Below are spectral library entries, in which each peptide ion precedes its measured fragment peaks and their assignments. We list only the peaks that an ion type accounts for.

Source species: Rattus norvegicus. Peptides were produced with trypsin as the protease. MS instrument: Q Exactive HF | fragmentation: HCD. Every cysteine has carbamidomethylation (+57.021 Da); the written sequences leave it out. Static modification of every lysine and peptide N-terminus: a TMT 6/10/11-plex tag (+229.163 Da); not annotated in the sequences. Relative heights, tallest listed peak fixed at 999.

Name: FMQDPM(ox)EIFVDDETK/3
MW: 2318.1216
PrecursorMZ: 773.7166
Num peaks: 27
102.0556 51 Imm-E
120.0810 161 Imm-F
219.1495 90 int FV-CO
230.1705 149 cleaved tag
245.0963 152 int PM(ox)
247.1432 38 int FV
277.0859 54 int M(ox)E
374.1384 407 int PM(ox)E
376.2758 326 y1+
477.3242 306 y2+
487.2203 37 int PM(ox)EI
508.2802 61 b2+
588.3596 51 y3-H2O+
606.3680 190 y3+
636.3380 125 b3+
703.3783 37 y4-H2O+
721.3947 200 y4+
751.3663 999 b4+
818.4111 70 y5-H2O+
836.4212 511 y5+
848.4207 53 b5+
935.4892 257 y6+
995.4568 68 b6+
1060.5023 54 b7-CH4SO+
1082.5585 266 y7+
1124.4976 277 b7+
1237.5822 72 b8+
Match confidence: confident

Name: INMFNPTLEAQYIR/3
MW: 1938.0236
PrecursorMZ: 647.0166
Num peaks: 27
104.0533 165 Imm-M
120.0811 999 Imm-F
171.1131 209 int PT-CO
175.1190 249 y1+
181.0972 190 int PT-H2O
199.1081 142 int PT
230.1706 196 cleaved tag
262.1198 91 int FN
288.2038 64 y2+
343.2545 107 b1+
451.2688 101 y3+
457.2980 505 b2+
560.3448 204 a3+
579.3289 123 y4+
588.3386 812 b3+
650.3629 405 y5+
707.4075 110 a4+
735.4069 479 b4+
761.3921 61 y6-H2O+
779.4067 516 y6+
821.4571 93 a5+
849.4510 680 b5+
892.4893 465 y7+
993.5416 174 y8+
1029.5330 74 b7-H2O+
1072.5740 120 y9-H2O+
1090.5876 316 y9+
Match confidence: confident

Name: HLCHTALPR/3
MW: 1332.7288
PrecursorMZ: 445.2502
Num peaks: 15
110.0717 999 Imm-H
112.0866 120 Imm-R-NH3
133.0437 212 Imm-C(cam)
175.1192 420 y1+
230.1706 430 cleaved tag
255.1459 205 y2-NH3+
272.1719 162 y2+
338.7000 127 y6-H2O++
367.2298 392 b1+
439.2495 240 prec-H2O+++
456.2952 356 y4+
480.3123 296 b2+
557.3401 413 y5+
640.3430 283 b3+
694.3987 129 y6+
Match confidence: confident